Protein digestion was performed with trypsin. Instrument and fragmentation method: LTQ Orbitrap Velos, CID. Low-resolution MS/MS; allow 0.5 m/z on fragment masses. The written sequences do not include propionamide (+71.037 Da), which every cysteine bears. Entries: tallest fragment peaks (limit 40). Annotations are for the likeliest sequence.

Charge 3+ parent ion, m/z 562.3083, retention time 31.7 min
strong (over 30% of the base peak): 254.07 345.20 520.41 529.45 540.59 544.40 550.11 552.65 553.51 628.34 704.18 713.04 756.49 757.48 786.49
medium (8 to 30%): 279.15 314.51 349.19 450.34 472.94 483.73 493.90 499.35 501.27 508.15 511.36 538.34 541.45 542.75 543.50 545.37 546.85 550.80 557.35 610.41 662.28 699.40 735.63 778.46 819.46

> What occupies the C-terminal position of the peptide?
Arginine (R)

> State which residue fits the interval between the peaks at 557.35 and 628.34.
Taking the difference yields 70.99, in agreement with alanine (A), residue mass 71.04.

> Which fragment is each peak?
279.15 y5²⁺; 314.51 b5²⁺ or y6²⁺; 345.20 y3; 450.34 b8²⁺; 472.94 y10²⁺; 493.90 b9²⁺; 529.45 b10²⁺; 557.35 y5; 610.41 b5-NH3 or y6-H2O; 628.34 y6; 699.40 y7; 713.04 y14²⁺; 786.49 y8 or y15²⁺

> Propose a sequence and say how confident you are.
IFIRPNSASAAPDAVR
P(correct): 0.99

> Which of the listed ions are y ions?
y3, y5, y6, y7, y10 and y14.

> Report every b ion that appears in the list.
b8, b9 and b10.